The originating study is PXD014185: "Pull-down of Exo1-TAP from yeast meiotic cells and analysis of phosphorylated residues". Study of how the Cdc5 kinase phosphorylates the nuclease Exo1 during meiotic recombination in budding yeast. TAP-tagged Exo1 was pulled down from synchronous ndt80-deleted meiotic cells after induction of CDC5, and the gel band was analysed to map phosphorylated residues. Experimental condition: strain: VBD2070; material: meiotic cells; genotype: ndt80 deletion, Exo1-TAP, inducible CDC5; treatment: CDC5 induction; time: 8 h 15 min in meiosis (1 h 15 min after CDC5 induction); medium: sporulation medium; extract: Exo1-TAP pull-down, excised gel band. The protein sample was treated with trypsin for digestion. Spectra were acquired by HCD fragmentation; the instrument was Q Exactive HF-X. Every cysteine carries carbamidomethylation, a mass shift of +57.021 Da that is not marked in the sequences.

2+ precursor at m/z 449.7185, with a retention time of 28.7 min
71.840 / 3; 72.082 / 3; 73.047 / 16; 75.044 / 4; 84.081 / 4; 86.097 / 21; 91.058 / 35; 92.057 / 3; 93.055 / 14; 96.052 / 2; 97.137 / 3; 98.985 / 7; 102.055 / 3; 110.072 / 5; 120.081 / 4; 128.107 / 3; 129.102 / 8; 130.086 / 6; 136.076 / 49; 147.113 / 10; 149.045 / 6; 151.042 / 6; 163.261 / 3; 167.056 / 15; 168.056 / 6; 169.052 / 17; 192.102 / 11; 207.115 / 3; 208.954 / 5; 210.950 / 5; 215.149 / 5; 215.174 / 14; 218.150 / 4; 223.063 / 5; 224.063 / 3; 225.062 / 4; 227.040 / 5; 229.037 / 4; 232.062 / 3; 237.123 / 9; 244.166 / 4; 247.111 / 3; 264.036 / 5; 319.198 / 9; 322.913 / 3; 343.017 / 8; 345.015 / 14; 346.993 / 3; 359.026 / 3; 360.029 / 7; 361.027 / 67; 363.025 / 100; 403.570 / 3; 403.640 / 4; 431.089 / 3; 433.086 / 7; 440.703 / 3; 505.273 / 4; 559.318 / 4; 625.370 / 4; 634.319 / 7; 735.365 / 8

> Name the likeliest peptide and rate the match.
YTEWTAK (99%)

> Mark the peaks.
ion	m/z
y1	147.113
y2	218.150
y3	319.198
y4	505.273
y5	634.319
y6	735.365
y1-H2O	129.102
y1-NH3	130.086
b2-H2O	247.111
a2	237.123
Imm-K-NH3	84.081
Imm-E	102.055
Imm-Y	136.076

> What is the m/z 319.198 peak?
m/z 319.198 represents y3, namely the last 3 residues (TAK), charge 1+.

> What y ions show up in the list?
y1, y2, y3, y4, y5 and y6.

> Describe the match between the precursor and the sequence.
With a calculated m/z of 449.7189, the error comes to -0.9 ppm.